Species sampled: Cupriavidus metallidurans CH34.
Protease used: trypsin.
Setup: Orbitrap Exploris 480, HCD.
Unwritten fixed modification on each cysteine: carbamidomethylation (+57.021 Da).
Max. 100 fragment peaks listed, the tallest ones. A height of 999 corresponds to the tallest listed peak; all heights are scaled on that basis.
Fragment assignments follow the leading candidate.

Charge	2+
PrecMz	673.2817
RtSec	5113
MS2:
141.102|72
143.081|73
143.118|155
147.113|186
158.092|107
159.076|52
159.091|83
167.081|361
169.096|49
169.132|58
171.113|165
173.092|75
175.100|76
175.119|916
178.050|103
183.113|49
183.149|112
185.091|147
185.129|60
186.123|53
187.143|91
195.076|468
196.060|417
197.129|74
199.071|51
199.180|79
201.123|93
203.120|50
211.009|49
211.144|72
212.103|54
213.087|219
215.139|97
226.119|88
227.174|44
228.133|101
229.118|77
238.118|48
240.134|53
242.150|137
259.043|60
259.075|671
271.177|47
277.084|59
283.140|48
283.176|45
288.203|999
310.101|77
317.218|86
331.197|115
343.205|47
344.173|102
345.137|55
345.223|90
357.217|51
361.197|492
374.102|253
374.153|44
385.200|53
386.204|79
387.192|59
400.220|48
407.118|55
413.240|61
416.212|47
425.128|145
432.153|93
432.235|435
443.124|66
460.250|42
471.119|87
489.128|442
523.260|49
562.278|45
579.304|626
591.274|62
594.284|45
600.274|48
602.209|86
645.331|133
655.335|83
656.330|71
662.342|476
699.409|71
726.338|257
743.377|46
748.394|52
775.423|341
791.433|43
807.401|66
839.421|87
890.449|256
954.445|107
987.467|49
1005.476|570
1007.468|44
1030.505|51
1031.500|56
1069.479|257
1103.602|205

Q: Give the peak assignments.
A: y1 (175.119), b2-18 (259.075), y4 (579.304), y8-64 (1005.476), y2 (361.197), y5-64 (662.342), b4-18 (489.128), y3 (432.235), y6-64 (775.423), y5 (726.338), y8 (1069.479), y7-64 (890.449), b3-18 (374.102), b2-64 (213.087), y1-17 (158.092), y7 (954.445), y2-17 (344.173), y6 (839.421), b5-18 (602.209), imm W (159.091), b2 (277.084), y4-17 (562.278)

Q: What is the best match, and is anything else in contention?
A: {"EM(ox)DDLM(ox)FAWR": "99%"}

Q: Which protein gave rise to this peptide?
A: Bifunctional purine biosynthesis protein PurH (purH, Q1LRB3), residues 408 to 417.

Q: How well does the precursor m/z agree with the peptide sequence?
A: theoretical_mz=673.2812; error=+0.7 ppm.

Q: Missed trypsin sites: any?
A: No missed sites.